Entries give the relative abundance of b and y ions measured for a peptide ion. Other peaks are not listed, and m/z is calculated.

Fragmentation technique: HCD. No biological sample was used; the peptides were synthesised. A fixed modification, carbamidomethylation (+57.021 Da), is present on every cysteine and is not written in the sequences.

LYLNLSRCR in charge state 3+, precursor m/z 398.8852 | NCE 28
(175.119 1) y1
(277.155 4) b2
(289.645 1) y4^2+
(335.150 1) y2
(346.187 2) y5^2+
(403.208 11) y6^2+
(459.751 100) y7^2+
(491.251 1) y3
(541.282 93) y8^2+
(578.283 1) y4
(691.367 1) y5
(805.410 1) y6

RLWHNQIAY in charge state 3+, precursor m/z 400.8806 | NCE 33
(182.081 48) y1
(253.118 6) y2
(270.192 3) b2
(297.169 23) b4^2+
(354.190 79) b5^2+
(418.220 100) b6^2+
(456.272 9) b3
(474.762 3) b7^2+
(593.331 32) b4
(707.374 25) b5
(835.432 7) b6

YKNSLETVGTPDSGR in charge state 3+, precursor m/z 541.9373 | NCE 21
(136.074 5) imm Y
(266.130 56) y5^2+
(292.166 7) b2
(316.654 11) y6^2+
(319.172 4) y3
(345.164 3) y7^2+
(368.187 3) b6^2+
(394.698 3) y8^2+
(406.208 1) b3
(418.711 12) b7^2+
(434.199 3) y4
(468.245 14) b8^2+
(496.756 7) b9^2+
(509.744 2) y10^2+
(531.252 100) y5
(547.280 19) b10^2+
(606.325 5) b5
(632.300 16) y6
(689.321 91) y7
(735.367 11) b6
(788.390 7) y8
(836.415 21) b7
(889.437 3) y9
(935.483 10) b8
(992.505 7) b9
(1093.552 11) b10

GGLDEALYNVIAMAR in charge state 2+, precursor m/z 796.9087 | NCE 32
(175.119 10) y1
(228.134 9) b3
(246.156 8) y2
(343.161 12) b4
(377.197 9) y3
(448.234 25) y4
(472.204 3) b5
(543.241 9) b6
(561.310 28) y10^2+
(561.318 28) y5
(656.325 4) b7
(660.386 14) y6
(774.429 50) y7
(819.388 3) b8
(937.492 100) y8
(1032.500 2) b10
(1050.576 65) y9
(1121.614 47) y10
(1250.656 19) y11
(1365.683 15) y12

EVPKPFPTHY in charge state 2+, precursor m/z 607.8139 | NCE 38
(182.081 8) y1
(229.118 8) b2
(319.140 67) y2
(381.184 5) y6^2+
(420.188 9) y3
(445.232 5) y7^2+
(493.758 3) y8^2+
(517.241 100) y4
(664.309 21) y5
(761.362 74) y6
(889.457 8) y7
(986.509 14) y8

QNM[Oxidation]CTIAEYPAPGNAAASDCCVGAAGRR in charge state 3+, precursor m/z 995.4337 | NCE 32
(175.119 5) y1
(243.109 2) b2
(294.172 2) y6^2+
(390.144 2) b3
(503.737 11) y9^2+
(587.337 2) y6
(604.767 4) y11^2+
(640.285 4) y12^2+
(675.804 5) y13^2+
(711.322 3) y14^2+
(796.854 3) y16^2+
(845.381 38) y17^2+
(880.899 7) y18^2+
(929.426 100) y19^2+
(1006.467 12) y9
(1010.957 39) y20^2+
(1075.479 24) y21^2+
(1110.997 26) y22^2+

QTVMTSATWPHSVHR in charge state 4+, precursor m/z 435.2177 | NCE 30
(175.119 43) y1
(230.114 12) b2
(312.178 6) y2
(318.172 37) y5^2+
(329.182 24) b3
(366.699 74) y6^2+
(459.738 12) y7^2+
(460.222 14) b4
(498.278 36) y4
(510.262 10) y8^2+
(545.781 16) y9^2+
(589.297 11) y10^2+
(635.337 20) y5
(732.390 100) y6
(918.469 6) y7

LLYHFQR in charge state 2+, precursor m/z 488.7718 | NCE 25
(175.119 5) y1
(227.175 29) b2
(294.156 27) y4^2+
(303.178 6) y2
(375.688 100) y5^2+
(390.239 3) b3
(432.230 40) y6^2+
(450.246 28) y3
(527.298 6) b4
(587.305 42) y4
(674.366 2) b5
(750.368 78) y5
(802.425 3) b6
(863.452 8) y6

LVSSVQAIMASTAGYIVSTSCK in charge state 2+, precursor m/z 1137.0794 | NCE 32
(147.113 31) y1
(213.160 26) b2
(387.224 25) b4
(394.175 30) y3
(495.223 22) y4
(582.255 100) y5
(681.324 54) y6
(685.388 33) b7
(1014.492 55) y9
(1085.530 39) y10
(1186.577 44) y11
(1273.609 65) y12
(1344.646 53) y13
(1475.687 90) y14
(1588.771 27) y15
(1659.808 27) y16
(1787.867 24) y17

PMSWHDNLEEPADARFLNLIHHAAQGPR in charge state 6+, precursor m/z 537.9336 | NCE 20
(165.100 1) y3^2+
(229.101 2) b2
(229.130 4) y4^2+
(272.172 3) y2
(320.139 3) b5^2+
(329.193 18) y3
(329.514 2) y9^3+
(367.209 4) y10^3+
(368.696 6) y7^2+
(377.652 6) b6^2+
(434.674 11) b7^2+
(437.226 48) y8^2+
(457.252 16) y4
(491.216 28) b8^2+
(493.768 23) y9^2+
(528.289 4) y5
(550.310 9) y10^2+
(555.737 56) b9^2+
(567.653 22) y15^3+
(599.326 6) y6
(605.996 84) y16^3+
(607.331 12) y11^2+
(620.259 100) b10^2+
(629.675 26) y17^3+
(632.949 3) b16^3+
(639.271 2) b5
(662.026 97) y18^3+
(670.644 5) b17^3+
(704.304 2) b12^2+
(705.040 12) y19^3+
(708.658 22) b18^3+
(736.385 7) y7
(746.353 5) b19^3+
(748.054 4) y20^3+
(754.298 2) b6
(761.817 12) b13^2+
(868.341 2) b7
(981.425 1) b8
(1062.484 4) b18^2+
(1110.467 3) b9
(1239.510 4) b10

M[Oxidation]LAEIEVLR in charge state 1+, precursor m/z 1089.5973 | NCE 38
(175.119 100) y1
(261.127 6) b2
(288.203 12) y2
(332.164 5) b3
(387.271 26) y3
(461.206 5) b4
(516.314 6) y4
(629.398 30) y5
(758.441 6) y6
(802.401 9) b7
(829.478 4) y7
(915.486 4) b8
(942.562 39) y8

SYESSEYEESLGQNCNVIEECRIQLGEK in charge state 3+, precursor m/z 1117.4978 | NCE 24
(147.113 3) y1
(251.103 36) b2
(333.177 7) y3
(380.145 24) b3
(446.261 5) y4
(467.177 11) b4
(502.271 4) y8^2+
(554.209 3) b5
(566.793 8) y9^2+
(574.320 3) y5
(631.314 18) y10^2+
(683.252 9) b6
(687.404 2) y6
(687.856 18) y11^2+
(737.390 6) y12^2+
(794.412 6) y13^2+
(843.505 1) y7
(846.315 7) b7
(874.427 10) y14^2+
(931.448 25) y15^2+
(975.358 5) b8
(995.478 13) y16^2+
(1003.535 3) y8
(1023.988 100) y17^2+
(1080.530 33) y18^2+
(1104.400 7) b9
(1124.047 56) y19^2+
(1132.578 3) y9
(1188.568 41) y20^2+
(1191.432 4) b10
(1253.089 48) y21^2+
(1261.620 4) y10
(1304.516 2) b11
(1334.621 54) y22^2+
(1361.538 1) b12
(1374.705 4) y11
(1399.142 23) y23^2+
(1442.658 19) y24^2+
(1486.174 22) y25^2+
(1489.597 1) b13
(1550.695 13) y26^2+

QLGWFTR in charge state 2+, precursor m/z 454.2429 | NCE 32
(175.119 15) y1
(242.150 4) b2
(276.167 17) y2
(299.171 1) b3
(305.161 1) y4^2+
(423.235 70) y3
(609.314 13) y4
(632.319 1) b5
(666.336 100) y5
(733.367 1) b6
(779.420 11) y6

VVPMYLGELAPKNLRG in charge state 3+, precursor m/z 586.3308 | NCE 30
(199.144 23) b2
(342.711 20) y6^2+
(378.230 5) y7^2+
(434.772 12) y8^2+
(459.267 6) y4
(499.293 2) y9^2+
(527.804 29) y10^2+
(584.346 27) y11^2+
(587.362 2) y5
(665.878 100) y12^2+
(684.415 50) y6
(731.398 46) y13^2+
(755.452 23) y7
(779.924 77) y14^2+
(868.536 14) y8
(1054.600 22) y10
(1073.570 1) b10
(1167.684 7) y11
(1330.748 4) y12